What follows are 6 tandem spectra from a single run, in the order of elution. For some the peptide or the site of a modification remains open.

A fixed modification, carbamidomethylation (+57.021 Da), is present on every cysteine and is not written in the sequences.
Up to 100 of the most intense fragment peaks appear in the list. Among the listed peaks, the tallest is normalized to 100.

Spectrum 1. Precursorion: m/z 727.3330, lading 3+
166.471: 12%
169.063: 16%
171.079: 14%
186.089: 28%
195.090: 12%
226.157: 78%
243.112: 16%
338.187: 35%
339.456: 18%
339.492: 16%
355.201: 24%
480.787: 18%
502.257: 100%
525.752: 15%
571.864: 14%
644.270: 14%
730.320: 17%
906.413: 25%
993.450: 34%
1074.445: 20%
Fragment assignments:
- 169.063: b2-NH3
- 186.089: b2
- 226.157: internal-PK
- 243.112: b3
- 355.201: internal-EPK
- 502.257: y4
- 644.270: b7
- 906.413: y8
- 993.450: y9
- 1074.445: b12
Possible sequences:
  GQGEQGSTGGTNISSTSEPKEE (probable, 90%)
Mods: none | Precursor mass error: +11.9 ppm | Share of listed intensity explained: 68% | Cleavages seen: 7 of 21 | Order not fixed by the main ion series: G1-Q2, E4-S7, T8-N12, S15-E18, P19-E22

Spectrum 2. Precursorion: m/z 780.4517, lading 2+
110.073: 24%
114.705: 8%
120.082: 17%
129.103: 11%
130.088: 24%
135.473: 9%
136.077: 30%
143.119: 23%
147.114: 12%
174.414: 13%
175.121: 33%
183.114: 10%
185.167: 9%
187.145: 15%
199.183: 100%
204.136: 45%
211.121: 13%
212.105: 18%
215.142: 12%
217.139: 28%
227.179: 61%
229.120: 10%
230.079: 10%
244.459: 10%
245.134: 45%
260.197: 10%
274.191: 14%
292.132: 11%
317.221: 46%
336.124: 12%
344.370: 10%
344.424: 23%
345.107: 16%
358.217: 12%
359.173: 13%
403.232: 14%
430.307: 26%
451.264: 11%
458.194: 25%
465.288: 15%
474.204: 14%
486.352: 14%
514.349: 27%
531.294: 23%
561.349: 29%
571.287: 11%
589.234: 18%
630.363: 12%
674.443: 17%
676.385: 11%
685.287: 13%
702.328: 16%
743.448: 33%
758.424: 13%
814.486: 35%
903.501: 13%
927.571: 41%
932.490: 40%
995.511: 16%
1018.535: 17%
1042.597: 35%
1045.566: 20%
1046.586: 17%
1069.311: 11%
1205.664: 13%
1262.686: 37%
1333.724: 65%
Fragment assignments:
- 136.077: immonium Y
- 175.121: y1
- 199.183: a2
- 227.179: b2
- 274.191: y2
- 292.132: internal-AGY
- 336.124: internal-GYD
- 403.232: y3
- 531.294: y4
- 630.363: y5
- 743.448: y6
- 814.486: y7
- 927.571: y8
- 1042.597: y9
- 1205.664: y10
- 1262.686: y11
- 1333.724: y12
Possible sequences:
  ILAGYDLALVQEVR (secure, 99%)
Mods: none | Precursor mass error: +10.9 ppm | Share of listed intensity explained: 39% | Cleavages seen: 12 of 13 | Order not fixed by the main ion series: none

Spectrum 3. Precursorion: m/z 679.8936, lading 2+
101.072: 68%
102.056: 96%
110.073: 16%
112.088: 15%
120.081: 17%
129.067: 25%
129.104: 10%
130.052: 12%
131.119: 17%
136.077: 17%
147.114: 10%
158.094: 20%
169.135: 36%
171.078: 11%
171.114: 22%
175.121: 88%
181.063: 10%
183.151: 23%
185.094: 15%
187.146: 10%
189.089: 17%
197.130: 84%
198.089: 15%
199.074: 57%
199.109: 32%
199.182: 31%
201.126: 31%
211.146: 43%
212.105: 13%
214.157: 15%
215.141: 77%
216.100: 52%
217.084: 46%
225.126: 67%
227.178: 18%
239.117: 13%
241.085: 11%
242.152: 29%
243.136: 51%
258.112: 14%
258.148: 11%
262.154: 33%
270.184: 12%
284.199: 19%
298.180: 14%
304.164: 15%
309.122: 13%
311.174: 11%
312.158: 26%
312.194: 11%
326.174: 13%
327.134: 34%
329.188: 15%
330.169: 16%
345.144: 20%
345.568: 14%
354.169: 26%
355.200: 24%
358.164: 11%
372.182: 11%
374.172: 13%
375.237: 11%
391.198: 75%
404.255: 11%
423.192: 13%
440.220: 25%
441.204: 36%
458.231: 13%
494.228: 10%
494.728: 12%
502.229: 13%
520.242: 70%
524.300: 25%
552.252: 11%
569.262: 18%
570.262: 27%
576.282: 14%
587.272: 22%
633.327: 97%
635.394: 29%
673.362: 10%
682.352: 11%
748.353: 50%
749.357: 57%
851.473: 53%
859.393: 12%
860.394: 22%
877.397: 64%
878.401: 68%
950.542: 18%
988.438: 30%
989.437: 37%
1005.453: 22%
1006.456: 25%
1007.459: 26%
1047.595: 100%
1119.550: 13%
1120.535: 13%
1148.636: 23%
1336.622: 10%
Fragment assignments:
- 112.088: immonium R-NH3
- 120.081: immonium F
- 158.094: y1-NH3
- 175.121: y1
- 183.151: a2
- 211.146: b2
- 262.154: y2
- 284.199: a3
- 312.194: b3
- 375.237: y3
- 524.300: y9++
- 635.394: y5
- 851.473: y7
- 950.542: y8
- 1047.595: y9
- 1148.636: y10
Possible sequences:
  LPTPVTDFILSR (secure, 99%)
Mods: none | Precursor mass error: +8.9 ppm | Share of listed intensity explained: 19% | Cleavages seen: 8 of 11 | Order not fixed by the main ion series: L1-P2, T6-D7, F8-I9
Looks chimeric with: ELESQISELQEDLESER, 3+, precursor 678.66. Ions: b2 243.136, y2 304.164, b3 372.182, y3 391.198, y4 520.242, b5 587.272, y5 633.327, y6 748.353, y7 877.397, y8 1005.453

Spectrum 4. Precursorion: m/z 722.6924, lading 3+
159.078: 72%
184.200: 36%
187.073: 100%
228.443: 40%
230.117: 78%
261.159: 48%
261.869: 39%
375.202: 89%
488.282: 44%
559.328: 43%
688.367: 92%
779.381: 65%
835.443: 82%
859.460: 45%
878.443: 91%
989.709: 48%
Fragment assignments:
- 159.078: a2
- 187.073: b2
- 261.159: y2
- 375.202: y3
- 488.282: y4
- 559.328: y5
- 688.367: y6
- 835.443: y7
Possible sequences:
  GEDGEM[+15.9949]VKLENLFEALNNK (probable, 90%)
Mods: oxidation on M6 | Precursor mass error: +11.2 ppm | Share of listed intensity explained: 56% | Cleavages seen: 7 of 18 | Order not fixed by the main ion series: G1-E2, D3-L12, N18-K19

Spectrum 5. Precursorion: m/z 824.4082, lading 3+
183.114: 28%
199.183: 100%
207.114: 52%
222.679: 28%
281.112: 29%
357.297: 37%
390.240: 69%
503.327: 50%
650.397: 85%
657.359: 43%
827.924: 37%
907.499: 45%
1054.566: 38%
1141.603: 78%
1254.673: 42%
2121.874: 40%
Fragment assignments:
- 199.183: a2
- 390.240: y4
- 503.327: y5
- 650.397: y6
- 657.359: b6
- 907.499: y8
- 1054.566: y9
- 1141.603: y10
- 1254.673: y11
Possible sequences:
  LISEVDSDGDGEISFQEFLTAAK (probable, 90%)
Mods: none | Precursor mass error: +11.2 ppm | Share of listed intensity explained: 69% | Cleavages seen: 8 of 22 | Order not fixed by the main ion series: L1-D6, S7-E12, Q16-E17, T20-K23

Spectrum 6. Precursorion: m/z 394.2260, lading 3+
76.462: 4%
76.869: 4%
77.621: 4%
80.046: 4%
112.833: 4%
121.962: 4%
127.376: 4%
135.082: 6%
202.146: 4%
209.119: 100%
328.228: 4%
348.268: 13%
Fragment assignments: no ion series assigned
Possible sequences: no reliable match

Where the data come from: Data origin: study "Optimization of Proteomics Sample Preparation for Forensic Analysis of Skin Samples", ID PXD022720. The sample was obtained from Homo sapiens. The study optimizes protein extraction and tryptic digestion of pooled human epidermal skin for forensic proteomics. Conditions compare surfactants (RapiGest vs ProteaseMAX, at two concentrations), digestion time (3 vs 16 hours) and digestion temperature (37 vs 50 °C). Experimental condition: material: epidermal skin (pooled from donors); extract: ProteaseMAX surfactant; time: 16 h trypsin digestion; digestion temperature: 37 °C. The enzyme used for digestion was trypsin. These spectra were measured on Q Exactive.